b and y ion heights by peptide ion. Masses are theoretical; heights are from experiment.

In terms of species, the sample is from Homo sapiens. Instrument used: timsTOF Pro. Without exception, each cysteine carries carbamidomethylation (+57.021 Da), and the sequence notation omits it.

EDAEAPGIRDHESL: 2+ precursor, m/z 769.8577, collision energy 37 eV
245.08,55 "b2+";
316.11,90 "b3+";
348.18,53 "y3+";
445.16,100 "b4+";
485.24,86 "y4+";
516.19,25 "b5+";
756.36,68 "y6+";
869.45,10 "y7+";
926.47,53 "y8+";
1023.52,64 "y9+";
1094.56,92 "y10+";
1191.54,26 "b11+";
1223.60,54 "y11+";
1294.64,10 "y12+"

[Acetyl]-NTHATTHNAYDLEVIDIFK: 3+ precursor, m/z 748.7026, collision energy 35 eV
284.13,12 "b5++";
294.18,71 "y2+";
395.17,38 "b3+";
403.18,84 "b7++";
407.27,95 "y3+";
460.20,100 "b8++";
466.20,49 "b4+";
495.72,52 "b9++";
522.29,20 "y4+";
567.25,49 "b5+";
577.25,69 "b10++";
627.83,58 "y10++";
634.77,86 "b11++";
635.38,62 "y5+";
663.35,43 "y11++";
668.30,35 "b6+";
691.31,55 "b12++";
734.44,64 "y6+";
755.83,51 "b13++";
788.90,48 "y13++";
805.36,67 "b7+";
805.37,25 "b14++";
863.49,43 "y7+";
889.95,42 "y15++";
919.40,55 "b8+";
919.42,65 "b16++";
925.47,52 "y16++";
976.57,10 "y8+";
990.44,57 "b9+";
994.00,59 "y17++";
1044.52,10 "y18++";
1049.50,62 "b18++";
1091.60,54 "y9+";
1153.50,13 "b10+";
1254.66,43 "y10+";
1325.70,29 "y11+"

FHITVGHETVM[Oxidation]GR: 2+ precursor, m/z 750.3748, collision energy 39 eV
285.13,100 "b2+";
398.22,54 "b3+";
478.24,13 "y4+";
579.29,38 "y5+";
708.33,7 "y6+";
845.39,13 "y7+";
902.41,35 "y8+";
921.46,33 "b8+";
1001.48,6 "y9+";
1215.61,13 "y11+"

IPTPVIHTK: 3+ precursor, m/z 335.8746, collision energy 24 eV
248.16,56 "y2+";
347.72,96 "y6++";
385.22,100 "y3+";
498.30,94 "y4+";
597.37,82 "y5+";
694.42,96 "y6+"

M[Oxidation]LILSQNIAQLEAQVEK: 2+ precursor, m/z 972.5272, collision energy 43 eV
261.13,32 "b2+";
374.21,100 "b3+";
375.22,45 "y3+";
487.29,35 "b4+";
503.28,53 "y4+";
574.32,78 "y5+";
574.33,40 "b5+";
702.39,31 "b6+";
703.36,66 "y6+";
816.43,29 "b7+";
816.45,33 "y7+";
929.51,27 "b8+";
944.50,48 "y8+";
1000.55,34 "b9+";
1015.54,50 "y9+";
1128.61,34 "b10+";
1128.63,44 "y10+";
1241.69,17 "b11+";
1242.67,9 "y11+";
1457.76,19 "y13+";
1570.84,36 "y14+"

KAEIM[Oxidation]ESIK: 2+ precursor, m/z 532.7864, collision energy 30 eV
260.20,17 "y2+";
329.18,36 "b3+";
347.23,39 "y3+";
442.27,16 "b4+";
476.27,57 "y4+";
589.30,47 "b5+";
623.31,34 "y5+";
718.34,8 "b6+";
736.39,71 "y6+";
805.38,47 "b7+";
865.43,100 "y7+";
918.46,48 "b8+";
936.47,30 "y8+"

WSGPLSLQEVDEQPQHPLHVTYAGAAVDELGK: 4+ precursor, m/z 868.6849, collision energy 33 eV
274.12,56 "b2+";
330.68,10 "y6++";
331.14,55 "b3+";
401.72,100 "y8++";
428.19,43 "b4+";
430.23,81 "y9++";
446.26,76 "y4+";
465.75,45 "y10++";
541.28,56 "b5+";
547.28,77 "y11++";
561.29,56 "y5+";
628.31,66 "b6+";
660.36,69 "y6+";
715.87,40 "y14++";
731.39,60 "y7+";
741.39,69 "b7+";
802.43,11 "y8+";
820.94,24 "y16++";
859.45,73 "y9+";
869.45,42 "b8+";
889.47,48 "y17++";
916.43,74 "b16++";
930.49,63 "y10+";
998.49,10 "b9+";
1002.02,58 "y19++";
1066.05,10 "y20++";
1090.03,57 "b19++";
1093.55,48 "y11+";
1097.56,79 "b10+";
1130.57,62 "y21++";
1188.08,26 "y22++";
1190.09,24 "b21++";
1194.60,40 "y12+";
1212.59,29 "b11+";
1237.62,44 "y23++";
1302.14,20 "y24++";
1341.63,44 "b12+";
1466.23,22 "y27++";
1469.69,23 "b13+";
1571.30,25 "y29++"

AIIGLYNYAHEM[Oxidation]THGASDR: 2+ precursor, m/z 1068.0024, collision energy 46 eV
355.23,22 "b4+";
377.18,12 "y3+";
448.22,44 "y4+";
468.32,100 "b5+";
505.24,89 "y5+";
631.38,60 "b6+";
642.30,47 "y6+";
743.34,27 "y7+";
745.42,84 "b7+";
890.38,33 "y8+";
908.49,46 "b8+";
979.52,53 "b9+";
1019.42,47 "y9+";
1116.58,27 "b10+";
1156.48,24 "y10+";
1227.52,31 "y11+";
1390.58,24 "y12+"

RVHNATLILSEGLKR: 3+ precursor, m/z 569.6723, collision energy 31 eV
254.14,42 "b4++";
289.66,27 "b5++";
303.21,20 "y2+";
340.19,38 "b6++";
393.24,67 "b3+";
396.73,45 "b7++";
401.74,35 "y7++";
416.30,20 "y3+";
453.27,21 "b8++";
458.28,24 "y8++";
473.32,69 "y4+";
507.28,23 "b4+";
509.81,22 "b9++";
578.32,56 "b5+";
602.36,66 "y5+";
679.36,47 "b6+";
689.39,60 "y6+";
792.45,100 "b7+";
802.48,69 "y7+";
905.53,32 "b8+";
915.56,40 "y8+";
1018.62,22 "b9+";
1028.65,22 "y9+";
1129.69,22 "y10+";
1404.80,9 "b13+"

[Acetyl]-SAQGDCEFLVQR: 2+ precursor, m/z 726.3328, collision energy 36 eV
303.18,69 "y2+";
329.15,100 "b3+";
386.17,70 "b4+";
402.25,83 "y3+";
501.19,38 "b5+";
515.33,69 "y4+";
661.22,25 "b6+";
662.40,56 "y5+";
790.27,70 "b7+";
791.44,70 "y6+";
951.47,74 "y7+";
1066.50,90 "y8+";
1123.52,60 "y9+";
1251.58,40 "y10+"